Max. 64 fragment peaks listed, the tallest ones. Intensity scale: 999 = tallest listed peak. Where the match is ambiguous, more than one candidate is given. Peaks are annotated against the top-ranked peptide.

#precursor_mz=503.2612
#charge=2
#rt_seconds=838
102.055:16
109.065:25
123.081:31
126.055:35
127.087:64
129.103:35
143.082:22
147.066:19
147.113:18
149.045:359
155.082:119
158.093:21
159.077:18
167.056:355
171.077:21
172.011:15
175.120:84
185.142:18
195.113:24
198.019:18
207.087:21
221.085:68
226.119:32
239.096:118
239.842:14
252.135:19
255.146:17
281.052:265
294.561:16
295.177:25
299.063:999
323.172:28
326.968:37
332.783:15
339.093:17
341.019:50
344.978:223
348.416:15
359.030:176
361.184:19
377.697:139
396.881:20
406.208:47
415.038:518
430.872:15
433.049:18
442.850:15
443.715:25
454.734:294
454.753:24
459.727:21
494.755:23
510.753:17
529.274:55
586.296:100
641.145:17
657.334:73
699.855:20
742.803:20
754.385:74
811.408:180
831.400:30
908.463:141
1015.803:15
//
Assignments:
- 175.120: y1
- 361.184: y3
- 529.274: y5
- 586.296: y6
- 657.334: y7
- 754.385: y8
- 377.697: y8^2
- 811.408: y9
- 406.208: y9^2
- 908.463: y10
- 454.734: y10^2
- 195.113: b2
- 252.135: b3
- 831.400: b10
- 158.093: y1-NH3
- 226.119: internal-GPA
- 323.172: internal-PGPA
- 102.055: E immonium
Best match: PPGPAGPAGER
How sure: 99%
Other candidates: none found
Molecular formula: C43H68N14O14; Precursor mass error: +3.9 ppm; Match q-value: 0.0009; Neutral mass: 1004.508 Da; Order taken from the database: P7-A8, G9-E10

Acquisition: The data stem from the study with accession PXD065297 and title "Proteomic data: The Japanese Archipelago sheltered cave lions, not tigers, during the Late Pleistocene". The peptides come from proteins digested with trypsin. The fragmentation method was HCD, and the measurements were made on Orbitrap Exploris 480.